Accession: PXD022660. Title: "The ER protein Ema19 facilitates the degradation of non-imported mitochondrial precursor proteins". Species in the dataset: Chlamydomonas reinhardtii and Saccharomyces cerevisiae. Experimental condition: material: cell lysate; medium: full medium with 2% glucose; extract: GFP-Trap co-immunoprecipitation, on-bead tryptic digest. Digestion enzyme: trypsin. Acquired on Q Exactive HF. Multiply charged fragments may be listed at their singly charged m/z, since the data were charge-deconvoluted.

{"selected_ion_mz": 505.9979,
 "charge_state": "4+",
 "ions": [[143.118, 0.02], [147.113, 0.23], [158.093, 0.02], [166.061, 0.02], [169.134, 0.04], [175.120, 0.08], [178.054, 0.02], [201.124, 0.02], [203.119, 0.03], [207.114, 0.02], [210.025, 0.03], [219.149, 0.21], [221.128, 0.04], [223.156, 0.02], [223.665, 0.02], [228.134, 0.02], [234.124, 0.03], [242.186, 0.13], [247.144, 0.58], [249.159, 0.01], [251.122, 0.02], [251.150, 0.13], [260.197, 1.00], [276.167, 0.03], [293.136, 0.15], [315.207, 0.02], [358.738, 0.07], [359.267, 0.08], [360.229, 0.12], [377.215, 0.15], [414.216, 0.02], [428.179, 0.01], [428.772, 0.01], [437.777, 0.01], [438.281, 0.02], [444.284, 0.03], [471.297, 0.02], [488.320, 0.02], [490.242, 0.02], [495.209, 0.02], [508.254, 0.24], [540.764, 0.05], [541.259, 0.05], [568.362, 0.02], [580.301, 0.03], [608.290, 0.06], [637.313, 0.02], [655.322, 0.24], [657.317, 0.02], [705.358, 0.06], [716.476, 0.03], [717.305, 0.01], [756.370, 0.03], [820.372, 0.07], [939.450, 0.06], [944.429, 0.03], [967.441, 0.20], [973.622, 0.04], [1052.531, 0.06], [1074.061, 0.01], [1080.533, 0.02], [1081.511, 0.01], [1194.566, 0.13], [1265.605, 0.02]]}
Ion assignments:
- y1-NH3, 158.09
- y1, 175.12
- a2, 223.16
- b2, 251.15
- y2, 276.17
- y3, 377.22
- b3, 414.22
- y4-H2O, 490.24
- internal-HYGH, 495.21
- y4, 508.25
- b9 2+, 540.76
- a5, 580.30
- b5, 608.29
- y5-H2O, 637.31
- y5, 655.32
- y6, 756.37
- b7, 820.37
- a8, 939.45
- b8, 967.44
- a9, 1052.53
- b9, 1080.53
- b10, 1194.57
- b11, 1265.61
Peptide matches: {"LHYGHPDFINATFMTTR": "99%"}
Chemical formula: C92H133N25O25S
Calculated mass: 2019.9625 Da
Backbone bonds with an ion: 13 of 16
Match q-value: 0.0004
Observed mass: 2019.962 Da
Residues the ladder does not order: L1-H2, G4-H5, P6-D7